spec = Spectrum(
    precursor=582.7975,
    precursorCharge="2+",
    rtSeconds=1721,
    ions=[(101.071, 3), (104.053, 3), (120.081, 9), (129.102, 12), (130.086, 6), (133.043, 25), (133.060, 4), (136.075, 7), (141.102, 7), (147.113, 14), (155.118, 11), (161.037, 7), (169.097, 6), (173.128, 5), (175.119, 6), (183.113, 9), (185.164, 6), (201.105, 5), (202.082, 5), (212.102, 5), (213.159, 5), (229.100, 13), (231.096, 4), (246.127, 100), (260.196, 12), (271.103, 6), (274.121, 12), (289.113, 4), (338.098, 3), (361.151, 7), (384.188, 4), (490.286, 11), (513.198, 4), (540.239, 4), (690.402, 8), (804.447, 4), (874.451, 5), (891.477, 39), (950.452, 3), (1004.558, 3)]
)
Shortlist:
1) C[+57.0215]LSNSITELK | 0.99
PTMs: carbamidomethylation on C1; Calculated monoisotopic mass: 1163.5856 Da; Matched intensity: 68%; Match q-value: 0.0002; Precursor neutral mass: 1163.580 Da; Termini: one end was not made by the enzyme
Ions assigned: y(1) 147.113 | y(2) 260.196 | y(4) 490.286 | y(6) 690.402 | y(7) 804.447 | y(8) 891.477 | y(9) 1004.558 | b(2) 274.121 | b(3) 361.151 | y(1)-H2O 129.102 | y(1)-NH3 130.086 | y(8)-NH3 874.451 | a(1) 133.043 | a(2) 246.127 | SN internal 202.082 | TE internal 231.096 | SNS-H2O internal 271.103 | SNS internal 289.113

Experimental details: Cleaved with trypsin. Instrument = Q Exactive HF; fragmentation = HCD.